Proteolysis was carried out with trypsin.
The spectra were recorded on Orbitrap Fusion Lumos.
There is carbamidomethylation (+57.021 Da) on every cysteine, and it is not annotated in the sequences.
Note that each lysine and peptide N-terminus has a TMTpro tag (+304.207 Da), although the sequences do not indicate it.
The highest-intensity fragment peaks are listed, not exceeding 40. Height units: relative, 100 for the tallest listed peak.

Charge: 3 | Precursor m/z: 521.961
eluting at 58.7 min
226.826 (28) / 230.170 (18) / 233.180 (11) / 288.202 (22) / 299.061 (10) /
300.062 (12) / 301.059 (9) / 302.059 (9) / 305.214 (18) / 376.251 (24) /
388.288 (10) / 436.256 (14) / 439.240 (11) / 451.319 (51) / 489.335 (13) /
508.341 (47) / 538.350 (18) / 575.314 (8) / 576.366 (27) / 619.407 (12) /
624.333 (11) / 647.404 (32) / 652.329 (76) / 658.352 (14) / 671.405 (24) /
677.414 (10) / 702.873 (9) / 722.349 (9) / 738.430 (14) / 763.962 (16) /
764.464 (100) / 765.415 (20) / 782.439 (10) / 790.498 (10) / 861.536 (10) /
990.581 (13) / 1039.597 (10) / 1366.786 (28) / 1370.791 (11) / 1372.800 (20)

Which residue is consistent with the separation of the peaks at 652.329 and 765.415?
Delta = 113.086; match: leucine or isoleucine (L/I) (residue mass 113.084).

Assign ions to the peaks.
451.319: y1+, 508.341: y2+, 671.405: y3+, 436.256: b1+, 652.329: b3+, 765.415: b4+, 782.439: y4-NH3+, 624.333: a3+, 305.214: tag ion

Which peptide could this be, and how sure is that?
MSELQYGK
Estimated confidence: 0.99
Next best: none

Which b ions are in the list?
b1, b3 and b4.

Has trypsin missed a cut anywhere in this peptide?
None present.

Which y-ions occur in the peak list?
y1, y2 and y3.

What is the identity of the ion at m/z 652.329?
m/z: 652.329 | Ion: b3+ | Description: the first 3 residues (MSE), charge 1+